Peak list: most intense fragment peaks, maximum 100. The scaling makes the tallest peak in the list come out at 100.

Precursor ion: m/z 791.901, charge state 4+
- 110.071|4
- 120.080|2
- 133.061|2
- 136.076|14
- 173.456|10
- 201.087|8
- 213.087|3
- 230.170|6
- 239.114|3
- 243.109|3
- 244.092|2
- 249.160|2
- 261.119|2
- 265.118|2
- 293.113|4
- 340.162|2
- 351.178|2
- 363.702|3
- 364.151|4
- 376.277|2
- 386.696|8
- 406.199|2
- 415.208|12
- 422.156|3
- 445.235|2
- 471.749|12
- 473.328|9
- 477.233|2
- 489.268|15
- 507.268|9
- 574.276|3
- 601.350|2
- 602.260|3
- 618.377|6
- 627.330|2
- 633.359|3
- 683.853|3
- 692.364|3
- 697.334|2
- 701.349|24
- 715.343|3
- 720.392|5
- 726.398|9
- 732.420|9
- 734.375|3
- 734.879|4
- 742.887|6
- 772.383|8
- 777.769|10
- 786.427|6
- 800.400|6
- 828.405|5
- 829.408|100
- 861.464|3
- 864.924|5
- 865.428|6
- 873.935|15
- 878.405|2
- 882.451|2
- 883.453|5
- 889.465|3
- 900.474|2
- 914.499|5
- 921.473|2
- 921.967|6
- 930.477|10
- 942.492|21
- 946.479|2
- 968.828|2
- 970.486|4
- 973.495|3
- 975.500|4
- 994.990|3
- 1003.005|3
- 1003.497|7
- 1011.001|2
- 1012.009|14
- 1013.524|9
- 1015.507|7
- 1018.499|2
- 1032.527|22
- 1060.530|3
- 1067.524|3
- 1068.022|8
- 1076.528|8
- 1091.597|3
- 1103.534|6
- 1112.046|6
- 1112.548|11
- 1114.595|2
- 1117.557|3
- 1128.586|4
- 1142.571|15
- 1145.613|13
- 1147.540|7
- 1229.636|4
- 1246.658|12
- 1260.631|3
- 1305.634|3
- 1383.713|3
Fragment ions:
- 133.061: y1 +N
- 261.119: y2 +Q
- 618.377: y3 +K(tmt)
- 732.420: y4 +N
- 861.464: y5 +E
- 975.500: y6 +N
- 1032.527: y7 +G
- 1145.613: y8 +L
- 1246.658: y9 +T
- 1383.713: y10 +H
- 692.364: y10++
- 742.887: y11++ +T
- 800.400: y12++ +D
- 873.935: y13++ +F
- 930.477: y14++ +L
- 1012.009: y15++ +Y
- 1076.528: y16++ +E
- 1112.046: y17++ +A
- 489.268: b3 +(tmt)-MGA
- 701.349: b5 +PD
- 772.383: b6 +A
- 829.408: b7 +G
- 942.492: b8 +L
- 1013.524: b9 +A
- 1142.571: b10 +E
- 1305.634: b11 +Y
- 968.828: b23+++
- 243.109: y2-H2O
- 244.092: y2-NH3
- 601.350: y3-NH3
- 1015.507: y7-NH3
- 1128.586: y8-NH3
- 1229.636: y9-NH3
- 683.853: y10-NH3++
- 734.375: y11-NH3++
- 864.924: y13-H2O++
- 865.428: y13-NH3++
- 921.473: y14-H2O++
- 921.967: y14-NH3++
- 1003.005: y15-H2O++
- 1003.497: y15-NH3++
- 1067.524: y16-H2O++
- 1068.022: y16-NH3++
- 1103.534: y17-NH3++
- 914.499: a8
- 201.087: int AE
- 213.087: int PD
- 239.114: int TH
- 265.118: int EY-CO
- 293.113: int EY
- 340.162: int THT
- 364.151: int AEY
- 406.199: int EYL
- 477.233: int LAEY
- 110.071: imm. H
- 120.080: imm. F
- 136.076: imm. Y
- 230.170: intact tag
- 734.879: y11-NH3++ iso1
- 1112.548: y17++ iso1
Best candidate: (tmt)-MGAPDAGLAEYLFDTHTLGNENK(tmt)QN (0.99)
Modified residues: a TMT 6/10/11-plex tag on the N-terminus and a TMT 6/10/11-plex tag on K23
Calculated monoisotopic mass: 3163.5650 Da
Order not shown by the fragments: M1-A3, P4-D5

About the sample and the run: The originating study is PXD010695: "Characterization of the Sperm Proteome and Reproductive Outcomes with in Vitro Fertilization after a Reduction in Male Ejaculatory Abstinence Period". organism=Homo sapiens. Recorded for this sample: material: sperm from semen; clinical group: normal. Protein cleavage by trypsin. Fragment spectra were generated by HCD and measured on Orbitrap Fusion.